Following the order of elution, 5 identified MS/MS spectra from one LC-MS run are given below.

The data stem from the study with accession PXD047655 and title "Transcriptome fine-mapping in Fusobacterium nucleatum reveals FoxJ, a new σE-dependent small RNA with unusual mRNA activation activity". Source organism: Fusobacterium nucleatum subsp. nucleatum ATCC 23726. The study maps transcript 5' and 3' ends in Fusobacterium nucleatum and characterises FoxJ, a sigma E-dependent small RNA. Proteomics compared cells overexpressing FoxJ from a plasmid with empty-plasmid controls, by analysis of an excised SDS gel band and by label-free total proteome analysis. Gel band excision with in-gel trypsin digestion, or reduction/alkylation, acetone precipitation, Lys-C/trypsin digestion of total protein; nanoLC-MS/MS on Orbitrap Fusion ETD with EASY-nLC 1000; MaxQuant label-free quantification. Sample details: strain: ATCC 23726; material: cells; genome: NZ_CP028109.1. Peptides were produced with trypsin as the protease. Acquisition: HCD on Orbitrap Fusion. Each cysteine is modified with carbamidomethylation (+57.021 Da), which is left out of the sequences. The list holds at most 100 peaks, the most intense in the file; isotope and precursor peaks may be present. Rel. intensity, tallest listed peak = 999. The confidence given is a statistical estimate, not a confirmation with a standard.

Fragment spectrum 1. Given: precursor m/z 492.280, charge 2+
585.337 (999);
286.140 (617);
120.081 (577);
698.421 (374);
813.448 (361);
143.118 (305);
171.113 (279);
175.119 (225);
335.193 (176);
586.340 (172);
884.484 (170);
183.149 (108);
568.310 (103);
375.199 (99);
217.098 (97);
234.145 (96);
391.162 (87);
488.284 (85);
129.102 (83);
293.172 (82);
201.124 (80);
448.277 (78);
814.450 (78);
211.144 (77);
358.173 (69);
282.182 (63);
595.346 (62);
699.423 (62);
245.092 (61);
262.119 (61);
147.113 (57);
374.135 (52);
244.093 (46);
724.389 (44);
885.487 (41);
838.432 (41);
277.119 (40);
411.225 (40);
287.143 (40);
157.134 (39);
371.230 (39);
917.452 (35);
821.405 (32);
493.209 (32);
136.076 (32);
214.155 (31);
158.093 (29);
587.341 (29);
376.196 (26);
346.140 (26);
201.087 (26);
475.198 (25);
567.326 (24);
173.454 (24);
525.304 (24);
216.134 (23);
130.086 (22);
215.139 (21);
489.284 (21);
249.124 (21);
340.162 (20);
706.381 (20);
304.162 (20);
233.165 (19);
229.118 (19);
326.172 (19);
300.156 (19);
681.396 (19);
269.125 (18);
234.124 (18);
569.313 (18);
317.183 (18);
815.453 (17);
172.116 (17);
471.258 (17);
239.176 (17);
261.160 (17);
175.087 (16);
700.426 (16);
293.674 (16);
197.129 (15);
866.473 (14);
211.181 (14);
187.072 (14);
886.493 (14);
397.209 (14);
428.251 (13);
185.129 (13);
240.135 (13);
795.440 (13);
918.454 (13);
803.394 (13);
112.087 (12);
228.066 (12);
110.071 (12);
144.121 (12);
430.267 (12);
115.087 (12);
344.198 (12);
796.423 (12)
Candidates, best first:
#1 VADLPIAER	0.99
Peak annotations:
  585.337 y5
  286.140 b3
  698.421 y6
  813.448 y7
  143.118 a2
  171.113 b2
  175.119 y1
  586.340 y5 13C
  884.484 y8
  183.149 internal-LP-CO
  568.310 y5-NH3
  375.199 y3
  488.284 y4
  293.172 y5++
  201.124 internal-DL-CO
  814.450 y7 13C
  211.144 internal-LP
  358.173 y3-NH3
  282.182 internal-PIA
  699.423 y6 13C
  885.487 y8 13C
  411.225 internal-PIAE
  287.143 b3 13C
  157.134 internal-IA-CO
  158.093 y1-NH3
  587.341 y5 13C2
  201.087 internal-AE
  567.326 y5-H2O
  489.284 y4 13C
  304.162 y2
  229.118 internal-DL
  326.172 internal-DLP
  300.156 internal-ADL
  681.396 y6-NH3
  569.313 y5-NH3 13C
  815.453 y7 13C2
  172.116 b2 13C
  471.258 y4-NH3
  700.426 y6 13C2
  293.674 y5++ 13C
  866.473 y8-H2O
  187.072 internal-AD
  886.493 y8 13C2
  397.209 internal-ADLP
  185.129 internal-IA
  795.440 y7-H2O
  112.087 R-NH3 immonium
  144.121 a2 13C
  796.423 y7-NH3
Probably mixed in: FNEFITSK, charge 2, m/z 493.26; its peaks: y1 147.113, y2 234.145, b2 262.119, y3 335.193, b3 391.162, y4 448.277, y5 595.346, y6 724.389, y7 838.432

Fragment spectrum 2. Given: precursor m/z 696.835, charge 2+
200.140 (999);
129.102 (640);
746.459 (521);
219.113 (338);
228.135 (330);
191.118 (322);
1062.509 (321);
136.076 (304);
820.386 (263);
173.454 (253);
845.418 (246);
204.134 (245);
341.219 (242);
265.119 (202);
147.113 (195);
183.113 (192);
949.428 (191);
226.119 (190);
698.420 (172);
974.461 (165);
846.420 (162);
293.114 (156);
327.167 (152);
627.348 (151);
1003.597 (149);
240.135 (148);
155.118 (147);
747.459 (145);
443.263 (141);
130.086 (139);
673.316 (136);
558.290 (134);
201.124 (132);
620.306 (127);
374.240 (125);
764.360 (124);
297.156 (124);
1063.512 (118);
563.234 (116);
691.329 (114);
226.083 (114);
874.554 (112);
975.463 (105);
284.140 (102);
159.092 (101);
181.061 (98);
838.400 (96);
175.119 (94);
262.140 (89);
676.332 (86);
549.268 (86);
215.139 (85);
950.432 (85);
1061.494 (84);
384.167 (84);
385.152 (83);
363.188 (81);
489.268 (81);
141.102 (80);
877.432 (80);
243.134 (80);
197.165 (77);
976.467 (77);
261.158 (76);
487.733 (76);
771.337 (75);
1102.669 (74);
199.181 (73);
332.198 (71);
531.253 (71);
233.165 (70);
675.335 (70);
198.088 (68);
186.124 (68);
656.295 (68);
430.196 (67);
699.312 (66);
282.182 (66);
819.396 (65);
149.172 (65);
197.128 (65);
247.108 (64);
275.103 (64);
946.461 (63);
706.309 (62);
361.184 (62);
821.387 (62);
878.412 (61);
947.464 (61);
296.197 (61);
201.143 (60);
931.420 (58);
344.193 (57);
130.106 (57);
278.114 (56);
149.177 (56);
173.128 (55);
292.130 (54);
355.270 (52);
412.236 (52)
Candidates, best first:
#1 QNGFTPQAWTDK	0.90
Peak annotations:
  129.102 y1-H2O
  845.418 y7
  147.113 y1
  846.420 y7 13C
  130.086 y1-NH3
  620.306 y5
  226.083 b2-NH3
  159.092 W immonium
  262.140 y2
  549.268 y4
  363.188 y3
  531.253 y4-H2O
  946.461 y8
  947.464 y8 13C
  130.106 y1-H2O 13C

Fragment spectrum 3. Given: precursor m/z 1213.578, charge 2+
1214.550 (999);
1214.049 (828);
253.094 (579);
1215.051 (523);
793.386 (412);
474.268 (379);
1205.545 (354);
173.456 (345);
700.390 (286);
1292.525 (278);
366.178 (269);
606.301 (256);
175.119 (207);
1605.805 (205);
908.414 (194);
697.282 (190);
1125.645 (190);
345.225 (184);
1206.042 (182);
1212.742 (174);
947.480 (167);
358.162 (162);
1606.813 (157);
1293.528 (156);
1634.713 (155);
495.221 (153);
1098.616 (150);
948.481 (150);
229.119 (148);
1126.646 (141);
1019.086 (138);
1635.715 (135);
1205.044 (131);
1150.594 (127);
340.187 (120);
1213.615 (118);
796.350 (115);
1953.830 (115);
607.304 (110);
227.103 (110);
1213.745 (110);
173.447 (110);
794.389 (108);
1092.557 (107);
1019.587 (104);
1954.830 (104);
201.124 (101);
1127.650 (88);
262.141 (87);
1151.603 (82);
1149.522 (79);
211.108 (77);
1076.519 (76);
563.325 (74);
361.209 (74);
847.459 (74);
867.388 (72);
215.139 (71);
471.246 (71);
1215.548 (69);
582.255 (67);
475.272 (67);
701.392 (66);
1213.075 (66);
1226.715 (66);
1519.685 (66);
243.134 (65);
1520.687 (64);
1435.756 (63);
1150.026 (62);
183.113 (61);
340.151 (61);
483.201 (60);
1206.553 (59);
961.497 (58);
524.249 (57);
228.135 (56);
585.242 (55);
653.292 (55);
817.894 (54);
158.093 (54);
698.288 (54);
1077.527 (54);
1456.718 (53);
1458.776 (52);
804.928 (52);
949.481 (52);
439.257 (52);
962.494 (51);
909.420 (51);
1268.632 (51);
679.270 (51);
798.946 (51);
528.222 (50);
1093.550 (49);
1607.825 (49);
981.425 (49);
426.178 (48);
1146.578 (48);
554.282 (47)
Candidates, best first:
#1 DHIESDVANDAINANFPEIVDK	0.99
Peak annotations:
  253.094 b2
  700.390 y6
  366.178 b3
  697.282 b6
  495.221 b4
  340.187 internal-PEI
  796.350 b7
  262.141 y2
  361.209 y3
  847.459 y7
  867.388 b8
  582.255 b5
  701.392 y6 13C
  961.497 y8
  698.288 b6 13C
  439.257 internal-PEIV
  962.494 y8 13C
  679.270 b6-H2O
  981.425 b9
  1146.578 y10
  554.282 internal-PEIVD

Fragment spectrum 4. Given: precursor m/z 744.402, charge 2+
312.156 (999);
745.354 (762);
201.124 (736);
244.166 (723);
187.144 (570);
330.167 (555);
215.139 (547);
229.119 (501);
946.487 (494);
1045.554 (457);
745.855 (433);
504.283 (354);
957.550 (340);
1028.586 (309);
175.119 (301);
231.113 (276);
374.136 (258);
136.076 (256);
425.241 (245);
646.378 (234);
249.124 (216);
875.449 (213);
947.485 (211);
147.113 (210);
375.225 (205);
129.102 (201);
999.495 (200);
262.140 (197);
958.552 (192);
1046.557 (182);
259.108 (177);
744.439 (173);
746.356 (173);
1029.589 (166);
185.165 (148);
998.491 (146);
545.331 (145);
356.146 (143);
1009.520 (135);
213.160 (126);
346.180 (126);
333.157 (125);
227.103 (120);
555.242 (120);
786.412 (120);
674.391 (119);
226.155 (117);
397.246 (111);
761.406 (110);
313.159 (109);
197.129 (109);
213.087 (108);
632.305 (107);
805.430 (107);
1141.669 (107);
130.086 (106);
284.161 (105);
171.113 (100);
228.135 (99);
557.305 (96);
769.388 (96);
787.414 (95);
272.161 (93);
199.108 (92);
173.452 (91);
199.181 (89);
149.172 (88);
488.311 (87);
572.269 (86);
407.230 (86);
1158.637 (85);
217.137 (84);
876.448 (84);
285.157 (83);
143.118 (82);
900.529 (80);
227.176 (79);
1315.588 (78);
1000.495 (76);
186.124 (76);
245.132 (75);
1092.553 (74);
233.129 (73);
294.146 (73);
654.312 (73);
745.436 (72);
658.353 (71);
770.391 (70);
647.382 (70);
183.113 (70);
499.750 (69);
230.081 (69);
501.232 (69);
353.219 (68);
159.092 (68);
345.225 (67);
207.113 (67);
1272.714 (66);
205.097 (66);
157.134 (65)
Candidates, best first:
#1 DLTIVANDTGLIDK	0.99
Peak annotations:
  312.156 b3-H2O
  201.124 a2
  330.167 b3
  229.119 b2
  946.487 y9
  1045.554 y10
  425.241 b4-H2O
  646.378 y6
  875.449 y8
  947.485 y9 13C
  147.113 y1
  375.225 y3
  129.102 y1-H2O
  262.140 y2
  1046.557 y10 13C
  545.331 y5
  761.406 y7
  313.159 b3-H2O 13C
  130.086 y1-NH3
  272.161 internal-TGL
  488.311 y4
  1158.637 y11
  876.448 y8 13C
  285.157 internal-VAN
  647.382 y6 13C
Probably mixed in: FGQM[+15.9949]GFMGLPYPK, charge 2, m/z 744.86; its peaks: b2 205.097, y2 244.166, b3 333.157, y3 407.230, y4 504.283, y6 674.391, y7 805.430, y9 1009.520

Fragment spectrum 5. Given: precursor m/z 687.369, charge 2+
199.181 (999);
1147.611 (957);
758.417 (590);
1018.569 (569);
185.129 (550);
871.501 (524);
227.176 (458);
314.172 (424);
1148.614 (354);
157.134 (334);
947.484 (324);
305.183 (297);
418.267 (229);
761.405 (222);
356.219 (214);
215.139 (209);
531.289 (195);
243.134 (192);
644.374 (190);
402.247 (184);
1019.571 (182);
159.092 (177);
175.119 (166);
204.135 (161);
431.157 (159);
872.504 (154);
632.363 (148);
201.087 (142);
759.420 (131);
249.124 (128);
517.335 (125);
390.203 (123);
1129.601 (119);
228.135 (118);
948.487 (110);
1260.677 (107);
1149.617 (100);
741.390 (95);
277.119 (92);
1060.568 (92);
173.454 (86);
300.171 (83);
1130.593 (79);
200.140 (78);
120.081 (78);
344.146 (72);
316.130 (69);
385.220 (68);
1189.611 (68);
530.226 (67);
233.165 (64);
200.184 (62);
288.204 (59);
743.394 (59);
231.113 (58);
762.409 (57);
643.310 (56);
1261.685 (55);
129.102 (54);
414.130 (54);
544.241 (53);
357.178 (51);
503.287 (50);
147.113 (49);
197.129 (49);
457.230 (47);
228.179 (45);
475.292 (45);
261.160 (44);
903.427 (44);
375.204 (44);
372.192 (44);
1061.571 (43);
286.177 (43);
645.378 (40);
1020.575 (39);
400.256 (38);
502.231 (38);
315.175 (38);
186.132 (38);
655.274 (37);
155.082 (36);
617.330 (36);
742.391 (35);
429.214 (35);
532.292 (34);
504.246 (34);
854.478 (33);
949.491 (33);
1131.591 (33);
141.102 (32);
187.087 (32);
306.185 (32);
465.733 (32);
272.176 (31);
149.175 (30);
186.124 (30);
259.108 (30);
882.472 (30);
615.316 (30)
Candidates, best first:
#1 IAELWEDVLTGK	0.99
Peak annotations:
  185.129 b2
  314.172 b3
  157.134 a2
  947.484 y8
  305.183 y3
  418.267 y4
  761.405 y7
  159.092 W immonium
  204.135 y2
  431.157 internal-WED
  632.363 y6
  517.335 y5
  948.487 y8 13C
  1060.568 y9
  344.146 internal-EDV
  1189.611 y10
  530.226 internal-WEDV
  743.394 y7-H2O
  762.409 y7 13C
  129.102 y1-H2O
  544.241 internal-LWED
  147.113 y1
  457.230 internal-EDVL
  1061.571 y9 13C
  286.177 a3
  400.256 y4-H2O
  315.175 b3 13C
  186.132 b2 13C
  429.214 internal-ELW
  949.491 y8 13C2
  306.185 y3 13C
  465.733 y8-NH3++
  186.124 y2-H2O
Probably mixed in: IIEFLNLENIR, charge 2, m/z 687.39; its peaks: y1 175.119, b2 227.176, y2 288.204, b3 356.219, y3 402.247, b4 503.287, y4 531.289, y5 644.374, y6 758.417, y7 871.501, y8 1018.569, y9 1147.611